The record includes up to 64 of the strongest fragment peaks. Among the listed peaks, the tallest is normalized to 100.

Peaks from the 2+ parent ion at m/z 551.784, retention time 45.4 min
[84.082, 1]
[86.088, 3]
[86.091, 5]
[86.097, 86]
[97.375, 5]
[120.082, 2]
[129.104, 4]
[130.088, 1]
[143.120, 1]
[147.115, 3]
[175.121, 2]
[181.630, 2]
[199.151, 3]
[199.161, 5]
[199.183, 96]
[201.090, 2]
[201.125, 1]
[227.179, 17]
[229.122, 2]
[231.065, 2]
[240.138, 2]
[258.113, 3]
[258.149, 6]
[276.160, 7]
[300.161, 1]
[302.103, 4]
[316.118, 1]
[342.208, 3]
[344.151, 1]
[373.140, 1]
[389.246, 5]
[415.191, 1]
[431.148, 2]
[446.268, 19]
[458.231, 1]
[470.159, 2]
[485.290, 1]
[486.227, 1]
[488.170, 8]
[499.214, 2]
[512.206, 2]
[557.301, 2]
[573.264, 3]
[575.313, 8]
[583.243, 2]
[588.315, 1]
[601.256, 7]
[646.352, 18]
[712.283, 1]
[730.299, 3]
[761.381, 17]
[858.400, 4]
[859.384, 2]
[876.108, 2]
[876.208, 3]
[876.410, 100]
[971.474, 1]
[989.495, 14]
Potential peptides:
* LIDDAEGLEK, probability 0.99
Elemental formula: C47H79N11O19
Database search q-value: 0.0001
Precursor neutral mass: 1101.553 Da
Specificity: one end was not made by the enzyme
Residues whose order the peaks leave open: none
Annotated peaks: 147.115 = y1, 276.160 = y2, 389.246 = y3, 446.268 = y4, 575.313 = y5, 646.352 = y6, 761.381 = y7, 876.410 = y8, 989.495 = y9, 227.179 = b2, 342.208 = b3, 129.104 = y1-H2O, 130.088 = y1-NH3, 258.149 = y2-H2O, 557.301 = y5-H2O, 858.400 = y8-H2O, 859.384 = y8-NH3, 199.183 = a2, 201.090 = internal-AE, 201.125 = internal-ID-CO, 229.122 = internal-ID, 231.065 = internal-DD, 258.113 = internal-AEG, 300.161 = internal-EGL, 302.103 = internal-DDA, 316.118 = internal-DAE, 344.151 = internal-IDD, 373.140 = internal-DAEG, 415.191 = internal-IDDA, 431.148 = internal-DDAE, 84.082 = imm K-NH3, 86.097 = imm L/I

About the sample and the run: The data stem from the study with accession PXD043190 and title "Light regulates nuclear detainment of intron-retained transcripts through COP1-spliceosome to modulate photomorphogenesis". The sample was obtained from Arabidopsis thaliana. Recorded for this sample: genotype: DCS1 overexpression (YFP tag); treatment: immunoprecipitation bait DCS1 (YFP tag). The digest was prepared with trypsin. Recorded with HCD fragmentation (instrument: Orbitrap Fusion).